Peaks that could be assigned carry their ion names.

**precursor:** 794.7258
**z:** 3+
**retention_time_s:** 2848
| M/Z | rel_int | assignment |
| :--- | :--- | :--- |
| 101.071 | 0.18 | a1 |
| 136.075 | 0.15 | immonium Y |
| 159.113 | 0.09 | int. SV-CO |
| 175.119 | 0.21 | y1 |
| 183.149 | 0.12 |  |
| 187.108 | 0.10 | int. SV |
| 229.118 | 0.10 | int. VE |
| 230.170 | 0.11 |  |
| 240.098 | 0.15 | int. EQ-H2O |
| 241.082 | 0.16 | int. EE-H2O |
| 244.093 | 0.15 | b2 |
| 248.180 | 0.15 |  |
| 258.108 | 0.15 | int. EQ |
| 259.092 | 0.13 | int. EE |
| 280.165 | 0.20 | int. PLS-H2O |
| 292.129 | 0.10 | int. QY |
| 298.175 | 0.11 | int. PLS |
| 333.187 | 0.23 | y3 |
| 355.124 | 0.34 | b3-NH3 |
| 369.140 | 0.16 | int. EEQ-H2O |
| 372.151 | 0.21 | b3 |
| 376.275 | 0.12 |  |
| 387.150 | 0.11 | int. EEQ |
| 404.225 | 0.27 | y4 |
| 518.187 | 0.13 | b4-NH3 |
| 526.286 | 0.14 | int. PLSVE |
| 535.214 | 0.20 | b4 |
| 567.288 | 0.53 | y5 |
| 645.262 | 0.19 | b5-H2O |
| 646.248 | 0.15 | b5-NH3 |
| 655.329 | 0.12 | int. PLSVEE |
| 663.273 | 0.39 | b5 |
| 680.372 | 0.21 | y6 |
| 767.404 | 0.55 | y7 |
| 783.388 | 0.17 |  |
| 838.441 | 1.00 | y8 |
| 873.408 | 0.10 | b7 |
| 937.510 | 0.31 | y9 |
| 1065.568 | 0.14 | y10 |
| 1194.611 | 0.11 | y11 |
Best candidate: QDQYQPLSVEEQVASLYAGTR
Match confidence: very high
Chemical formula: C103H160N28O37 | Calculated mass: 2381.1499 Da | Precursor error: +2.4 ppm | Cleavages seen: 15 of 20 | Taxon: Oceanidesulfovibrio marinus | Measured neutral mass: 2381.156 Da | Residues whose order the peaks leave open: Q1-D2, P6-L7, S8-E10, G19-T20

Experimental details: The sample derives from Oceanidesulfovibrio marinus. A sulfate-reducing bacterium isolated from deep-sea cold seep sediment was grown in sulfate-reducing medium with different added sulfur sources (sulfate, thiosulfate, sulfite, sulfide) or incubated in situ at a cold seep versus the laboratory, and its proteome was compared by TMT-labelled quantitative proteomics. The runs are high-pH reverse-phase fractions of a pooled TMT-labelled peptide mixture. Sample details: run type: fraction series; strain: CS1; material: cells. Protease used: trypsin. Instrument: Q Exactive Plus, HCD.